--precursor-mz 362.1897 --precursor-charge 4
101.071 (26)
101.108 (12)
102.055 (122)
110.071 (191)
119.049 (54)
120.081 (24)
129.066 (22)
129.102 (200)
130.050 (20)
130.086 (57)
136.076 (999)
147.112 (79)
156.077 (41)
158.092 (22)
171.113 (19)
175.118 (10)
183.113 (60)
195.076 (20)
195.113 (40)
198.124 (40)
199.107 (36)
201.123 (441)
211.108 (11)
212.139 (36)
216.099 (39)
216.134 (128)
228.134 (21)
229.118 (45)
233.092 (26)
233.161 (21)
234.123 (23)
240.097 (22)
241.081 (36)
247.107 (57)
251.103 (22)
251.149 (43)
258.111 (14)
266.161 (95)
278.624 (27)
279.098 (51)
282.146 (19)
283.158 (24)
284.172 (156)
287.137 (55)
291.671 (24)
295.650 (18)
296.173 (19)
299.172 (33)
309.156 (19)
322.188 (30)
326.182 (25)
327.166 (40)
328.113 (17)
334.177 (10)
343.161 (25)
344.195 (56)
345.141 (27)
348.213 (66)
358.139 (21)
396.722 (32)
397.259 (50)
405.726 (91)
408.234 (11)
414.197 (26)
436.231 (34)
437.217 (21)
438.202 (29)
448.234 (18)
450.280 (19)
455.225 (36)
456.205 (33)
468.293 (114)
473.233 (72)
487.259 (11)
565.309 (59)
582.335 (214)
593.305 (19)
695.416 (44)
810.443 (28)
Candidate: KSQQ(+0.98)YDLNALHK, probability 90%; KSQ(+0.98)QYDLNALHK, probability 5%
Mods: deamidation on Q4 | Calculated monoisotopic mass: 1444.7310 Da | Error: -0.9 ppm | Order taken from the database: K1-S2
Peak labels, assuming the first: imm. Y = 136.076; internal-DL-CO = 201.123; y5 = 582.335; y1-H2O = 129.102; imm. H = 110.071; y2 = 284.172; b2 = 216.134; y4 = 468.293; y2-H2O = 266.161; y7(2+) = 405.726; y1 = 147.112; b4 = 473.233; y6(2+) = 348.213; y5-NH3 = 565.309; y1-NH3 = 130.086; b3 = 344.195; internal-YD = 279.098; y3 = 397.259; internal-DL = 229.118; y6 = 695.416; internal-LH = 251.149; b2-H2O = 198.124; b3-NH3 = 327.166; internal-SQ = 216.099; b2-NH3 = 199.107; b4-H2O = 455.225; internal-NALH = 436.231; b4-NH3 = 456.205; internal-LNA = 299.172; y7-H2O(2+) = 396.722; internal-ALH = 322.188; y7 = 810.443; internal-SQQ(+0.98) = 345.141; imm. Q = 101.071; internal-DLNA = 414.197; internal-DLN = 343.161; b3-H2O = 326.182; y5(2+) = 291.671; y5-NH3(2+) = 283.158; internal-YD-CO = 251.103; internal-LN = 228.134; y4-H2O = 450.280; internal-QQ(+0.98) = 258.111; a1 = 101.108; y8(2+) = 487.259

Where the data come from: In terms of species, the sample is from Homo sapiens. Digestion was done with trypsin. The method of fragmentation was HCD.